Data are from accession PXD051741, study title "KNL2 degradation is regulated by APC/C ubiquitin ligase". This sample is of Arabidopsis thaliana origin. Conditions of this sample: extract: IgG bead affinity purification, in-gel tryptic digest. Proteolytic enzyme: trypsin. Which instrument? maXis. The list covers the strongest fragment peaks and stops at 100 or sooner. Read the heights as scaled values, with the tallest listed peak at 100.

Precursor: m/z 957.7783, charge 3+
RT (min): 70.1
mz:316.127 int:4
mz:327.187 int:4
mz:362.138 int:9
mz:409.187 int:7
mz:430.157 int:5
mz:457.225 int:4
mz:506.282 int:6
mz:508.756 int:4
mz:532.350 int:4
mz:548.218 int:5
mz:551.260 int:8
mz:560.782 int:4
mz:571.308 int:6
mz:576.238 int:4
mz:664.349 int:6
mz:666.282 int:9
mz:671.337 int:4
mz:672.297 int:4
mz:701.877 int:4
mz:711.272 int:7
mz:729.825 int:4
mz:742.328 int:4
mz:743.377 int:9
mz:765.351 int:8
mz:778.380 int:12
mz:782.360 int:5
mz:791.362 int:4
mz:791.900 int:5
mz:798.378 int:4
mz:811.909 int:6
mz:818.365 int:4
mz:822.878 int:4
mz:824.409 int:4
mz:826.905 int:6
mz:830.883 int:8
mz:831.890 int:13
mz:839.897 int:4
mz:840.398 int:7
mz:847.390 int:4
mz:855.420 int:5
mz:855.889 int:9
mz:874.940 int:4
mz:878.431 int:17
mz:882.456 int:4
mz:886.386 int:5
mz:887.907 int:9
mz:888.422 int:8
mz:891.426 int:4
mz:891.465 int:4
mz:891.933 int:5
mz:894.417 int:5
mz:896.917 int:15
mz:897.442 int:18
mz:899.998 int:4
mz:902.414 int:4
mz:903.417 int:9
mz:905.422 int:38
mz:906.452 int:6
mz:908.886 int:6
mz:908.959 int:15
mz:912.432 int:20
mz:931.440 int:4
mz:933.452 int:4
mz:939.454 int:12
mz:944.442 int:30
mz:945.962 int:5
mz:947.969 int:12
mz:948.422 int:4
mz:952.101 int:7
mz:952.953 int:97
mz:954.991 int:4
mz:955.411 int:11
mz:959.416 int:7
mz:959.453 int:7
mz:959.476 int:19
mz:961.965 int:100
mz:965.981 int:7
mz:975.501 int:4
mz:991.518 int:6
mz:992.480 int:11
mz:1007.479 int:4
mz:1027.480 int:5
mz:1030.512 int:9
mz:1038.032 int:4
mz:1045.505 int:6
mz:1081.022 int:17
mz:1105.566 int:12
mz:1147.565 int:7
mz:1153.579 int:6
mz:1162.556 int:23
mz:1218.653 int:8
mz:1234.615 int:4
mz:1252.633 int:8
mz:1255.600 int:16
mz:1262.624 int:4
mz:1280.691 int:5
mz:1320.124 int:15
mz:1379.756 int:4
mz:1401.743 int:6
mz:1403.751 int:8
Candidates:
#1 TMEWYTENPEWWGDVSGALLPHPR: 0.90
Molecular formula: C132H183N33O38S; Calculated monoisotopic mass: 2870.3122 Da; Error: +0.3 ppm; Bond coverage: 9 of 23; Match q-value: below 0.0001; Precursor neutral mass: 2870.313 Da; Order not fixed by the main ion series: T1-M2, P9-W12, G13-L20, P21-R24
Assignments: 1162.56 = y20²⁺ | 1081.02 = y19²⁺ | 1255.60 = y21²⁺ | 1320.12 = y22²⁺ | 908.96 = y16²⁺ | 1030.51 = y18²⁺ | 362.14 = b3 | 1218.65 = y12 | 711.27 = b5 | 952.10 = precursor-NH3³⁺ | 965.98 = y17²⁺ | 506.28 = y4 | 548.22 = b4